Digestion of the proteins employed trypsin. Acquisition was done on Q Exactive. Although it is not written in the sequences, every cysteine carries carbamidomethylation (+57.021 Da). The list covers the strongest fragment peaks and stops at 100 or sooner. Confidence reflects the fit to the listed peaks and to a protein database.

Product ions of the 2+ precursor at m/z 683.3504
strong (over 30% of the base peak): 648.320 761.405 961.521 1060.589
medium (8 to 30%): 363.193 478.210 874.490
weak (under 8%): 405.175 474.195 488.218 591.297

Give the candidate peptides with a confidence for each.
SAM[+15.9949]VSIIGLDSEK (secure, 99%)

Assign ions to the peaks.
y4 478.21 | y5 591.30 | y6 648.32 | y7 761.41 | y8 874.49 | y9 961.52 | y10 1060.59

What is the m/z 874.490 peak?
m/z 874.490 is assigned as y8, that is, the last 8 residues (IIGLDSEK), charge 1+.

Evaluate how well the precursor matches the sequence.
Theory gives m/z 683.3501; the error is then +0.4 ppm.